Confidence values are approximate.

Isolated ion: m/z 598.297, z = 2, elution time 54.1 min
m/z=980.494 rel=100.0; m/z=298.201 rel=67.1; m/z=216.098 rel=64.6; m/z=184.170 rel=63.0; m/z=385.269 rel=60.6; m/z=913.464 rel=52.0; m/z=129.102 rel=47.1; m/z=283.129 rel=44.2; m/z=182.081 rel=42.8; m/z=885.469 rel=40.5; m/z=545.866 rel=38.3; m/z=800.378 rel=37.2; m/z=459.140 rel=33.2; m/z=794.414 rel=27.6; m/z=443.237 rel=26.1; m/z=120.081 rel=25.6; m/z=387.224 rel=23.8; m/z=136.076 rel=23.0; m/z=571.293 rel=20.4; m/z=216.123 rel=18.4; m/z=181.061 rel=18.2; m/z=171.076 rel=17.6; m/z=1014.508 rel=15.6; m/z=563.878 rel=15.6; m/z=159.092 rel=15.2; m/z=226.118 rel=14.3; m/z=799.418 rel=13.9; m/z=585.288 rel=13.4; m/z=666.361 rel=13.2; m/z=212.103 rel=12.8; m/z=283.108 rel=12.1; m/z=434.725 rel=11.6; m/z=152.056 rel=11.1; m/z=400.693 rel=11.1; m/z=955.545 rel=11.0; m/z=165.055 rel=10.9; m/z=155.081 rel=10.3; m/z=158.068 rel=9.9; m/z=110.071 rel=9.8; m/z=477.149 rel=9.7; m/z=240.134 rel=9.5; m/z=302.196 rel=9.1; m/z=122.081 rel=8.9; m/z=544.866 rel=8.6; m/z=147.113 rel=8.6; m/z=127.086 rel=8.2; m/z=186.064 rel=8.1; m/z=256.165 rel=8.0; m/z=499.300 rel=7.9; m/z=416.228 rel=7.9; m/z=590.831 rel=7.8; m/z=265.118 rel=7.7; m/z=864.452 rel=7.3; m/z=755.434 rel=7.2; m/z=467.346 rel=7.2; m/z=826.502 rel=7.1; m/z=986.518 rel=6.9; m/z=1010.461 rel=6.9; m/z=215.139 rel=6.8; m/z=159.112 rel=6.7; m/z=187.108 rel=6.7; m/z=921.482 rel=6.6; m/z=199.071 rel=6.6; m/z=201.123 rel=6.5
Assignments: 182.08 = y1 +Y, 283.13 = y2 +T, 666.36 = y5 +RNI, 794.41 = y6 +Q, 980.49 = y7 +W, 216.10 = b2 +SQ, 800.38 = b6, 400.69 = b6^2, 913.46 = b7 +I, 1014.51 = b8 +T, 265.12 = y2-H2O, 199.07 = b2-NH3, 885.47 = a7, 986.52 = a8, 585.29 = int. WQRN, 136.08 = imm. Y, 159.09 = imm. W
Proposed sequence: SQWQRNITY (prob. 99%)
Modifications: none
Molecular formula: C53H78N16O16
Share of listed intensity explained: 40%
Bond coverage: 6 of 8
Protein's organism: Homo sapiens
Order not fixed by the main ion series: S1-Q2, R5-N6

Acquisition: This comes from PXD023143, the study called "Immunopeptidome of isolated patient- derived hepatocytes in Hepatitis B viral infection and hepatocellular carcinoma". Organism(s): Homo sapiens. The spectra come from peptides that were not subjected to protease digestion. Tandem mass spectra were obtained on Orbitrap Fusion Lumos by means of HCD fragmentation.